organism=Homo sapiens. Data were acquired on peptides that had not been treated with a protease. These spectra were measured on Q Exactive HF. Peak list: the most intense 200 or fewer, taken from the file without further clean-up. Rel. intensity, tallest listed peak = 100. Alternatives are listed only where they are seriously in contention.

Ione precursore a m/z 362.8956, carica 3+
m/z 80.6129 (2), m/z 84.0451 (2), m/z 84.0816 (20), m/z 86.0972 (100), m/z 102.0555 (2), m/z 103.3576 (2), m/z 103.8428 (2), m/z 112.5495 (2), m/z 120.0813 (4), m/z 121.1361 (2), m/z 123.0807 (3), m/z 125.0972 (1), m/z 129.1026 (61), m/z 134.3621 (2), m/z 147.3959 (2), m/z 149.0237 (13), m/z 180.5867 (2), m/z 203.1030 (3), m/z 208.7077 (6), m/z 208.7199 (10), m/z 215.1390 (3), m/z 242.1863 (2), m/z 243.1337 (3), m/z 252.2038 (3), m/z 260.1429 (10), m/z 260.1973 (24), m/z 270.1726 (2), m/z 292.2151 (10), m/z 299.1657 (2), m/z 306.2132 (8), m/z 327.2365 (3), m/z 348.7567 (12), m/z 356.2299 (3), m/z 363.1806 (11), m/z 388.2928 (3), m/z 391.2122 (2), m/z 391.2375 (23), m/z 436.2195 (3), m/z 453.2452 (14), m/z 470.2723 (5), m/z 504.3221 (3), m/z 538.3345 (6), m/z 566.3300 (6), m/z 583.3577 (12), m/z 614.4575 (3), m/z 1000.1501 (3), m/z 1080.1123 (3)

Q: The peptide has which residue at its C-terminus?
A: L/I, leucine or isoleucine.

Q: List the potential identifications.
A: KQVNILMKL (prob. 0.99)

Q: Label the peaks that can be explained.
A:
84.0451: imm. Q-NH3
84.0816: imm. K-NH3
86.0972: imm. L/I
120.0813: b2-H2O++
242.1863: y2-H2O
260.1429: internal MK
260.1973: y2
356.2299: b3
391.2375: y3
453.2452: b4-NH3
470.2723: b4
504.3221: y4
566.3300: b5-NH3
583.3577: b5

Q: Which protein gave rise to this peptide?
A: Exocyst complex component 1 (EXOC1, Q9NV70), residues 212 to 220.

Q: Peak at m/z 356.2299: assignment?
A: m/z 356.2299 = b3; the first 3 residues (KQV), charge 1+.